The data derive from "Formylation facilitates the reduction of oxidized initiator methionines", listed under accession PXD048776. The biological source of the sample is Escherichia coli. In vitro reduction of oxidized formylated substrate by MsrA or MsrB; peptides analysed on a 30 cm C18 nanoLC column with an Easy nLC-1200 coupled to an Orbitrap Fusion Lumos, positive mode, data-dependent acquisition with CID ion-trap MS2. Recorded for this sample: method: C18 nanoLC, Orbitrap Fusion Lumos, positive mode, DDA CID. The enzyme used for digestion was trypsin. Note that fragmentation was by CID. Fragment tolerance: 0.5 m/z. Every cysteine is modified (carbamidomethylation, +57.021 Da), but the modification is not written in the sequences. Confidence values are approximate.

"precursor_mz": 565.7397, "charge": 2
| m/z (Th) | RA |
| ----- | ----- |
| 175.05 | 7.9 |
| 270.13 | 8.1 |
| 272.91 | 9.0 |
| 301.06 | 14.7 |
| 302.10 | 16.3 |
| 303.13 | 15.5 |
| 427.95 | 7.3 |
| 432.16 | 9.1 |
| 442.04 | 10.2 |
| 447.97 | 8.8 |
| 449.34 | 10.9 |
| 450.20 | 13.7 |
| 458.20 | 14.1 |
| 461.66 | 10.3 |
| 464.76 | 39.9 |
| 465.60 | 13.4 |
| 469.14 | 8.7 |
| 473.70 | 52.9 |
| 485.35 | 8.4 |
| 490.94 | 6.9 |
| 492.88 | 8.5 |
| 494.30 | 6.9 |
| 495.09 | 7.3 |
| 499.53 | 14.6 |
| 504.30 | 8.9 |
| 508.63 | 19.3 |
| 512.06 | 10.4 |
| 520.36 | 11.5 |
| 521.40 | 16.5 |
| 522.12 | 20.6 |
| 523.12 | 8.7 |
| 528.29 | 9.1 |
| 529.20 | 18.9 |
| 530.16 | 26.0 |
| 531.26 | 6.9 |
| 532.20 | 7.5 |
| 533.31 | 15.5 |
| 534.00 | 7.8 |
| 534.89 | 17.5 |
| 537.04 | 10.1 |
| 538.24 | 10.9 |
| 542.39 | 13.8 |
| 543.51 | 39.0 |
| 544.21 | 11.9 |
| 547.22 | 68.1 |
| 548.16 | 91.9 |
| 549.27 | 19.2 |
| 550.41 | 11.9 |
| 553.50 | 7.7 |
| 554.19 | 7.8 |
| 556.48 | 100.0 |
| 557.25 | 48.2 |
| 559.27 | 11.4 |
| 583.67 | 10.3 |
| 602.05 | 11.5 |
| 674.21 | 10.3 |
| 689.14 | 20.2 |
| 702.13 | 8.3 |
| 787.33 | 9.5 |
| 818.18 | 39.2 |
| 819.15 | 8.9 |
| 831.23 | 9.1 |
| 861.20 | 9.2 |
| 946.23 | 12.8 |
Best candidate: ALQECMQHN [secure, 99%]
Formula: C44H71N15O16S2 | Calculated monoisotopic mass: 1129.4645 Da | Mass error: +0.3 ppm | Bonds covered: 6 of 8 | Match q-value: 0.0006 | Protein: Succinate dehydrogenase flavoprotein subunit (sdhA, P0AC43) | Taxon: Escherichia coli | Measured neutral mass: 1129.465 Da
Identified fragments: 556.48 parent-H2O²⁺; 473.70 y7²⁺; 464.76 y7-H2O²⁺; 818.18 y6; 530.16 y8²⁺; 689.14 y5; 529.20 y4; 946.23 y7; 602.05 b5; 442.04 b4; 861.20 b7; 819.15 y6 isotope; 270.13 y2